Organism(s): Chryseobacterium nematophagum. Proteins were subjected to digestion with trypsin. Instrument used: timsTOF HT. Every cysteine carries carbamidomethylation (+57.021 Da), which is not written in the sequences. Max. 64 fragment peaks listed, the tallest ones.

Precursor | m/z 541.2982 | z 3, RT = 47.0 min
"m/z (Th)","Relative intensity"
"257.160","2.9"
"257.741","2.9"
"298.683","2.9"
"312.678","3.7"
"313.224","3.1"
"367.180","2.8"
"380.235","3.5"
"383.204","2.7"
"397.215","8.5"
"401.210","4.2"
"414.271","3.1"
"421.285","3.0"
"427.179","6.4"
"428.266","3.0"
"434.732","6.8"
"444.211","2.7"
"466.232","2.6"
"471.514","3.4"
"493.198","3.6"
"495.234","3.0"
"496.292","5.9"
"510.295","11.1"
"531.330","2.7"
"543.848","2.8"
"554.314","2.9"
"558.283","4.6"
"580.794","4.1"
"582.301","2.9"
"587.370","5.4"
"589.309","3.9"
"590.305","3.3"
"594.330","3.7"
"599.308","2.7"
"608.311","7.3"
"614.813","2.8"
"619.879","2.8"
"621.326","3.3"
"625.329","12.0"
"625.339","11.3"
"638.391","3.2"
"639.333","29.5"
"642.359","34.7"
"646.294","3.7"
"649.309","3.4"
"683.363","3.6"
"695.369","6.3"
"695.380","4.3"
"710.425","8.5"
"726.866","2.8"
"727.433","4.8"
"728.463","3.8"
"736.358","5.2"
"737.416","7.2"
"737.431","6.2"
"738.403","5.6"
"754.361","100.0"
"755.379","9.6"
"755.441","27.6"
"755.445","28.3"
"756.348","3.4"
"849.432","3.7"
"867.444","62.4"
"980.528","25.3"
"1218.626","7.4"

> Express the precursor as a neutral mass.
With 1.00728 as the proton mass, (m/z − 1.00728) × 3 = 1620.873 Da.

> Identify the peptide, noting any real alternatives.
AKNISQLIDELSYK - 95%

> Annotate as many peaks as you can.
y(6) at 754.361, y(7) at 867.444, b(6) at 642.359, y(5) at 639.333, b(7) at 755.441, y(8) at 980.528, b(6)-NH3 at 625.329, y(4) at 510.295, y(3) at 397.215, b(7)-H2O at 737.431, b(5)-H2O at 496.292, b(13)^2+ at 738.403, y(6)-H2O at 736.358, y(10)-H2O^2+ at 589.309, y(7)-H2O at 849.432, b(6)-H2O^2+ at 312.678, y(5)-H2O at 621.326

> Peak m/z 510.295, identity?
The signal at m/z 510.295 corresponds to y(4), namely the last 4 residues (LSYK), charge 1+.

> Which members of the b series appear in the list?
b6, b7 and b13.

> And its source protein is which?
Type IV secretion system putative lipoprotein virB7 (bamD, A0A3M7TCI3), residues 148 to 161.

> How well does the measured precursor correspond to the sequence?
The calculated m/z is 541.2980, so the error is +0.3 ppm.